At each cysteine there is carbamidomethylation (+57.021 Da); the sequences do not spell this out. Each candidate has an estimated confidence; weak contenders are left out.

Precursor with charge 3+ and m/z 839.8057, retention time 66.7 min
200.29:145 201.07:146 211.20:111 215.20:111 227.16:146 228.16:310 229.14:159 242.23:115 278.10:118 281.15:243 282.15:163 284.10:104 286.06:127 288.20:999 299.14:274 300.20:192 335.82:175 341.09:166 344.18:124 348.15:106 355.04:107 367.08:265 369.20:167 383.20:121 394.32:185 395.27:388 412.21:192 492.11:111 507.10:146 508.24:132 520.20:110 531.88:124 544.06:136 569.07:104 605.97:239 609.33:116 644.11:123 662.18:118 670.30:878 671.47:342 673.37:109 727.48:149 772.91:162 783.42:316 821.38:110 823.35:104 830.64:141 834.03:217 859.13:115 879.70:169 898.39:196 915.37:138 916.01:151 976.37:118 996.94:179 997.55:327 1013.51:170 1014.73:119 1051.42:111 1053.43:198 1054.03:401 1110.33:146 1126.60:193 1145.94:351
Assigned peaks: -
Call: none found
Neutral mass: 2516.395 Da

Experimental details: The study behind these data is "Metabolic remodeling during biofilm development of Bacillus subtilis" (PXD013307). The sample was prepared from Bacillus subtilis subsp. subtilis NCIB 3610 = ATCC 6051 = DSM 10. The sample: strain: NCIB 3610; material: pellicle biofilm cells; time: 28 h. The peptides come from proteins digested with trypsin. Peptide fragmentation: HCD. MS2 resolution: low (0.5 m/z tolerance).